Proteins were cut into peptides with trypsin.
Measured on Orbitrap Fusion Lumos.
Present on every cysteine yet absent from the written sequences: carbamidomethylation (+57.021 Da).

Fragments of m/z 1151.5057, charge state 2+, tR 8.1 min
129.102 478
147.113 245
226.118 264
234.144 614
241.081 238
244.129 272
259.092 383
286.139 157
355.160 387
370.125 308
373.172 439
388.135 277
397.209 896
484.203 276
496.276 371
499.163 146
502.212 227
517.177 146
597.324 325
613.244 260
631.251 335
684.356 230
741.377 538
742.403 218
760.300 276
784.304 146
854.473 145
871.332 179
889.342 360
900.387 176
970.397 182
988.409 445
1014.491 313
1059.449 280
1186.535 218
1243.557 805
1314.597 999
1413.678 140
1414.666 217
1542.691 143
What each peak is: 1314.597 (y13); 397.209 (y3); 1243.557 (y12); 234.144 (y2); 741.377 (y7); 129.102 (y1-H2O); 988.409 (b8); 373.172 (b3); 355.160 (b3-H2O); 259.092 (internal-EE); 496.276 (y4); 889.342 (b7); 631.251 (b5); 597.324 (y5); 1014.491 (y9); 370.125 (internal-EEE-H2O); 1059.449 (b9); 388.135 (internal-EEE); 760.300 (b6); 484.203 (b4-H2O); 244.129 (b2); 226.118 (b2-H2O); 613.244 (b5-H2O); 147.113 (y1); 241.081 (internal-EE-H2O); 684.356 (y6); 502.212 (b4); 1186.535 (y11); 970.397 (b8-H2O); 871.332 (b7-H2O); 517.177 (internal-EEEE); 1413.678 (y14)
Best match: DKEEEEEVAGGDCIGSTVYSK
Match probability: 99%
Runners-up: none
Modifications: only the fixed ones; Chemical formula: C94H148N24O41S; Bond coverage: 17 of 20; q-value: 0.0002; Observed mass: 2300.997 Da; Residues whose order the peaks leave open: D1-K2, G11-D12, C13-I14